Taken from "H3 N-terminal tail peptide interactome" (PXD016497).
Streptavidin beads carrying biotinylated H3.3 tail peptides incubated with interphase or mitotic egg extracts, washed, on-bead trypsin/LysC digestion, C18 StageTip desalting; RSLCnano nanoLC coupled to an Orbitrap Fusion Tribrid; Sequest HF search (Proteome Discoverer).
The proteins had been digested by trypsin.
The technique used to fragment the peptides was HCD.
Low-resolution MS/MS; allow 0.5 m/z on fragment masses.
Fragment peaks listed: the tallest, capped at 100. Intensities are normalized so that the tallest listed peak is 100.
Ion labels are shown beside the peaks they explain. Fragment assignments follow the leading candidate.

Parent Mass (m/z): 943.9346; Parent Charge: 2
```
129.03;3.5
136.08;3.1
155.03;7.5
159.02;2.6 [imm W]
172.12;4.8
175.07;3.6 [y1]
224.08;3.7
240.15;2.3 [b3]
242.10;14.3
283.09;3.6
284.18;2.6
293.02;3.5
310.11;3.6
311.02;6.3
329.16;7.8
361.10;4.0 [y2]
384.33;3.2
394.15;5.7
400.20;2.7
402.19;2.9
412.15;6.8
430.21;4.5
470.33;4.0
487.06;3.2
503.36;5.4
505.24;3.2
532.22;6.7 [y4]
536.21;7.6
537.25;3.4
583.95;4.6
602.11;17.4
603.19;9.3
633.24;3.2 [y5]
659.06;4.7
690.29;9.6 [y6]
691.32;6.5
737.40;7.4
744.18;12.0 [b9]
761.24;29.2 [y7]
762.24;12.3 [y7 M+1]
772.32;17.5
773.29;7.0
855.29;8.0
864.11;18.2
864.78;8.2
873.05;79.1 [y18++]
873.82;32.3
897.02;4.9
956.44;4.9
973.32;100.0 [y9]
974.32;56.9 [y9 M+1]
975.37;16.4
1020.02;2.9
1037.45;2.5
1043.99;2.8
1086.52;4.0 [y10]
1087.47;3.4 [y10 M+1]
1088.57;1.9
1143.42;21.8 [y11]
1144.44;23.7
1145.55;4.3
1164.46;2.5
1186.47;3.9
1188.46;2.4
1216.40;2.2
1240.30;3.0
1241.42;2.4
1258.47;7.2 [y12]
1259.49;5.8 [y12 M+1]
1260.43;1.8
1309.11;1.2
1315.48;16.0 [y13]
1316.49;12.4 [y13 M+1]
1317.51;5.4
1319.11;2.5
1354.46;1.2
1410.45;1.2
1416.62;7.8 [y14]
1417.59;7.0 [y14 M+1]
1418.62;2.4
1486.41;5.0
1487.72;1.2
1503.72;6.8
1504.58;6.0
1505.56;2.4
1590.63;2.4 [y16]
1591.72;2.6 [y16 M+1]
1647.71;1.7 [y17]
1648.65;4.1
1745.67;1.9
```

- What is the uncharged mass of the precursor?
  1885.855 Da; that is (m/z − 1.00728) times 2.

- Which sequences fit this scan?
  AAPGSSTGDGLPDAGTGNWR
Estimated probability: 0.99
Close rivals: none found

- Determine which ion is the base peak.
  The ion observed at m/z 973.32 is y9. It represents the last 9 residues (PDAGTGNWR), charge 1+.

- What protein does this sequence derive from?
  Dynamin-1-like protein (dnm1l.L, A0A8J1MGP2), residues 570 to 589 (shared; other genes: 1).

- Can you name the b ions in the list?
  b3 and b9.

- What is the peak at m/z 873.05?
  The m/z 873.05 peak is y18++, meaning the last 18 residues (PGSSTGDGLPDAGTGNWR), charge 2+.